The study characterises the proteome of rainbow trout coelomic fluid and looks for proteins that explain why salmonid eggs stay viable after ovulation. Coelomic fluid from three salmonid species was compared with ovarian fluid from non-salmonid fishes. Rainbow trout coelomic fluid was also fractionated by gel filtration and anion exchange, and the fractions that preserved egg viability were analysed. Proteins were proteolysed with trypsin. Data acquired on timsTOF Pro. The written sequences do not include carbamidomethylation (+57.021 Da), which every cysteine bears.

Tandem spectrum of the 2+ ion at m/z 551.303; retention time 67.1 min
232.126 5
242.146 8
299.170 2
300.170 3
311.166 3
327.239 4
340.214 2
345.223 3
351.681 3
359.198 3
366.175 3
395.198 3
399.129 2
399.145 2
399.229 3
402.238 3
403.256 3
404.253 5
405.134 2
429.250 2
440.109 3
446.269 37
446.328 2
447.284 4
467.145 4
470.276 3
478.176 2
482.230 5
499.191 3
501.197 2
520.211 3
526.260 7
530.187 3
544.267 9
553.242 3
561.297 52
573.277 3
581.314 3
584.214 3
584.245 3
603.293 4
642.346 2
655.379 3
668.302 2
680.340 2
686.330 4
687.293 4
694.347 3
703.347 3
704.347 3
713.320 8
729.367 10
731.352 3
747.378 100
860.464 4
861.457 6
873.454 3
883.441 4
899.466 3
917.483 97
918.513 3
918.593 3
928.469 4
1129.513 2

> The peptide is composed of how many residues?
It has 10 residues.

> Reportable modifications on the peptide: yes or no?
No, none to report.

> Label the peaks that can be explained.
747.38 is y6, 917.48 is y8, 561.30 is y5, 446.27 is y4, 729.37 is y6-H2O, 544.27 is y5-NH3, 242.15 is b3, 860.46 is y7, 899.47 is y8-H2O, 345.22 is y3, 470.28 is int LGLW, 300.17 is int LW, 429.25 is y4-NH3

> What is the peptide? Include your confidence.
ALGLWDTGLR 99%

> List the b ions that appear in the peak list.
b3.

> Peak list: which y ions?
y3, y4, y5, y6, y7 and y8.

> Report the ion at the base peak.
Ion: y6. m/z: 747.378. Corresponds to the last 6 residues (WDTGLR), charge 1+.